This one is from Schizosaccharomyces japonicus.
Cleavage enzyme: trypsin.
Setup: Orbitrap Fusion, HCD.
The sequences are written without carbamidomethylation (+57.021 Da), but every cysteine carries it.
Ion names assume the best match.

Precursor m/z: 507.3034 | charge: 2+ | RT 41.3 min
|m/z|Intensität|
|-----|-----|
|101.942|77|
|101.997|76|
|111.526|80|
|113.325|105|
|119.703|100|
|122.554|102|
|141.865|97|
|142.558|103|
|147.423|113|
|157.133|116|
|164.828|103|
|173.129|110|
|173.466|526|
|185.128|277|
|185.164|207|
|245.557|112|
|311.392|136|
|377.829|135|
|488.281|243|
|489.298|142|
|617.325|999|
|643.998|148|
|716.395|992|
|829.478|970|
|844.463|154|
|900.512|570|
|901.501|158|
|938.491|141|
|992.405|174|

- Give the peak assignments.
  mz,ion
488.281,y4
617.325,y5 +E
716.395,y6 +V
829.478,y7 +I
900.512,y8 +A
185.128,b2 +IA
157.133,a2

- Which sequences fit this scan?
    IAIVELAER, probability 99%

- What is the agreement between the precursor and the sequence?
  We calculate m/z 507.3031, so the error is +0.5 ppm.

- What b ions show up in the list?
  b2.

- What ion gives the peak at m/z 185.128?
  The peak at m/z 185.128 is assigned to b2, which represents the first 2 residues (IA), charge 1+.

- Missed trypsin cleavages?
  No missed cleavages.